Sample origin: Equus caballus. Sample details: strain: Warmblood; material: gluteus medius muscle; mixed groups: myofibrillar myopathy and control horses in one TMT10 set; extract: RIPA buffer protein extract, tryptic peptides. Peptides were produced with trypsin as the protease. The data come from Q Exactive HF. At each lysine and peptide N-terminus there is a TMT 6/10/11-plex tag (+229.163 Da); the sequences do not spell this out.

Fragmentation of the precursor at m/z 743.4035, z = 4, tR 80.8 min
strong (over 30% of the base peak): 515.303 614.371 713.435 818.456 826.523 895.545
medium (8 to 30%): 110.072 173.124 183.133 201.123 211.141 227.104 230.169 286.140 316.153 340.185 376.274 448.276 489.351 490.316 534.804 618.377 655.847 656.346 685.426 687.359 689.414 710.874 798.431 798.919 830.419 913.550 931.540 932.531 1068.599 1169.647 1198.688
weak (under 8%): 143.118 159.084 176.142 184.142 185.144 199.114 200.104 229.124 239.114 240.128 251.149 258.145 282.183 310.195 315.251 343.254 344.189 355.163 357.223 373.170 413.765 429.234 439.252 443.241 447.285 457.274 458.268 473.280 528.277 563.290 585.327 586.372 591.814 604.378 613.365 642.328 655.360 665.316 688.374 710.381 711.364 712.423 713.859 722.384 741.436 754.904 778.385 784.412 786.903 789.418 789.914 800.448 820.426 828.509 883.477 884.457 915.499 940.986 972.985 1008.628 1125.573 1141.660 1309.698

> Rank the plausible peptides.
IGDVVLSIDGISAQGM[Oxidation]THLEAQNK, probability 99%

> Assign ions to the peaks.
y1 = 376.274 | y2 = 490.316 | y3 = 618.377 | y4 = 689.414 | y5 = 818.456 | y6 = 931.540 | y7 = 1068.599 | y7(2+) = 534.804 | y8 = 1169.647 | y8(2+) = 585.327 | y10(2+) = 687.359 | y12(2+) = 786.903 | y13(2+) = 830.419 | y16(2+) = 972.985 | b1 = 343.254 | b3 = 515.303 | b4 = 614.371 | b5 = 713.435 | b6 = 826.523 | b7 = 913.550 | b9 = 1141.660 | b10 = 1198.688 | y5-H2O = 800.448 | y10-CH4SO = 1309.698 | y10-CH4SO(2+) = 655.360 | y12-CH4SO(2+) = 754.904 | y12-NH3(2+) = 778.385 | y16-CH4SO(2+) = 940.986 | b7-H2O = 895.545 | b8-H2O = 1008.628 | a4 = 586.372 | internal-AQ = 200.104 | internal-LS = 201.123 | internal-TH = 239.114 | internal-HL = 251.149 | internal-GIS = 258.145 | internal-IDG = 286.140 | internal-SIDG = 373.170 | internal-LSID = 429.234 | immonium H = 110.072 | intact tag = 230.169

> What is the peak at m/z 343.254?
The signal at m/z 343.254 is annotated b1: the first residue (I), charge 1+.